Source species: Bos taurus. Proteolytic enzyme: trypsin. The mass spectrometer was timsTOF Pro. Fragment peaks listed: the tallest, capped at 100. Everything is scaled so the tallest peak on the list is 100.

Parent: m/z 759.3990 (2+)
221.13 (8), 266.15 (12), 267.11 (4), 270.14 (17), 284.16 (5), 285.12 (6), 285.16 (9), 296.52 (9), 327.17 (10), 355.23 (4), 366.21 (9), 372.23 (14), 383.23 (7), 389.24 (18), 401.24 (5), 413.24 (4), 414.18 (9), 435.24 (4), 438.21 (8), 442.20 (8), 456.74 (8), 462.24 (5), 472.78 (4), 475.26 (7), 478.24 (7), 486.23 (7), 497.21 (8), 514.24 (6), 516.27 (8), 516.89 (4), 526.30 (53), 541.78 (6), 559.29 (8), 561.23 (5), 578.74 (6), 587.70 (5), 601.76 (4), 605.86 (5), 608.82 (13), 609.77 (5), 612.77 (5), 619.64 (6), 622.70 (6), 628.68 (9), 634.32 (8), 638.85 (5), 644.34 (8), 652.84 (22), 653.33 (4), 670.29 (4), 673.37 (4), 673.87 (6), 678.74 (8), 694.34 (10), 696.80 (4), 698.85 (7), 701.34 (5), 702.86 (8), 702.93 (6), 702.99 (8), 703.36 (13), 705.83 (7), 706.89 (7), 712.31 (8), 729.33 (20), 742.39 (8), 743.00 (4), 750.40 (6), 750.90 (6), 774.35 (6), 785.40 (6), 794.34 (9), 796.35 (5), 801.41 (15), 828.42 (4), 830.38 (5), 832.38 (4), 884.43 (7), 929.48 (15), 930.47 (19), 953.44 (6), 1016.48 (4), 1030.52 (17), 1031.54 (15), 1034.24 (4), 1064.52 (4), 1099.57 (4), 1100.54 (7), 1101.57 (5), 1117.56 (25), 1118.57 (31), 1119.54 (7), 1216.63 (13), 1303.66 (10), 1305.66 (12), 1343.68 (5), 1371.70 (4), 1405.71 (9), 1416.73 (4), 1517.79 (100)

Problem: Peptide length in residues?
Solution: It contains 13 residues.

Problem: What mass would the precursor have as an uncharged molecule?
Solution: The neutral mass is 1516.783 Da, from (m/z − 1.00728) × 2.

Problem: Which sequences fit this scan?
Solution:
* LTSVSTQQFHEIK (very high, 99%)

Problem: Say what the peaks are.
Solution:
m/z 284.16: b3-H2O
m/z 383.23: b4-H2O
m/z 389.24: y3
m/z 401.24: b4
m/z 414.18: internal FHE
m/z 456.74: y7-NH3++
m/z 526.30: y4
m/z 559.29: y9++
m/z 608.82: y10++
m/z 673.37: y5
m/z 694.34: y12-NH3++
m/z 702.86: y12++
m/z 750.40: parent-H2O++
m/z 750.90: parent-NH3++
m/z 801.41: y6
m/z 828.42: b8-NH3
m/z 929.48: y7
m/z 1030.52: y8
m/z 1099.57: y9-H2O
m/z 1100.54: y9-NH3
m/z 1117.56: y9
m/z 1118.57: y9 isotope
m/z 1216.63: y10
m/z 1303.66: y11
m/z 1371.70: b12
m/z 1517.79: parent

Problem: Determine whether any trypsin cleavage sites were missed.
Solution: None present.

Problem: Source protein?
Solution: Kinesin-like protein KIF20A (KIF20A, Q29RT6), residues 679 to 691.